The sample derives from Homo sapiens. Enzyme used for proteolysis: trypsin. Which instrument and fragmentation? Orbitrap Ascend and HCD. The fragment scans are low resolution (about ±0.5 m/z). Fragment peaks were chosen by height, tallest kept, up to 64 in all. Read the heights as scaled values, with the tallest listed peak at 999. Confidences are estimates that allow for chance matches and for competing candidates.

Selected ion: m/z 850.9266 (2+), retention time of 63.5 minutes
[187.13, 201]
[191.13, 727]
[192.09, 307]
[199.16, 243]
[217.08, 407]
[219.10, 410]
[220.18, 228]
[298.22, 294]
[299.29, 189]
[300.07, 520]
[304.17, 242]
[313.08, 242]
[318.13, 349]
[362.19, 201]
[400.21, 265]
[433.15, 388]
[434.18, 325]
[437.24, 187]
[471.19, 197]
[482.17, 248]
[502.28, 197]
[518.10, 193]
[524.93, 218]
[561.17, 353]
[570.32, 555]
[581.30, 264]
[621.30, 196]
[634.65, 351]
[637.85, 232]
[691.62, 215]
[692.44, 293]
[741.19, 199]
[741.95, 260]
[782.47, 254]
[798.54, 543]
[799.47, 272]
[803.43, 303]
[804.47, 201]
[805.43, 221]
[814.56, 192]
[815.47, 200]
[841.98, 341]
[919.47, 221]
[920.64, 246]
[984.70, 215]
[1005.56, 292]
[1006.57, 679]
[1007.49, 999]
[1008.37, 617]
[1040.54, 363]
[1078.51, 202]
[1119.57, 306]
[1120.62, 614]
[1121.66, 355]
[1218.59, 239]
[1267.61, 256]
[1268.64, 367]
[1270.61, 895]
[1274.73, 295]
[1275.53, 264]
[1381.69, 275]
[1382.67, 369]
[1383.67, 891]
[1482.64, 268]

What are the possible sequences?
1) SETITEEELVGLMNK[Label:13C(6)15N(2)] (almost certain, 99%)

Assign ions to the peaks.
y11 1270.61, y12 1383.67, y5 570.32, b3-18 300.07, b2 217.08, y9 1040.54, b3 318.13, prec-18^2 841.98, y12^2 692.44, y3 400.21, y7 782.47, b2-18 199.16, b8 919.47

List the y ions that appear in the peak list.
y3, y5, y7, y9, y11 and y12.

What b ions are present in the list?
b2, b3 and b8.

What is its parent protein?
Carbonyl reductase [NADPH] 1 (CBR1, P16152), residues 160 to 174.

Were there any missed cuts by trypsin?
None present.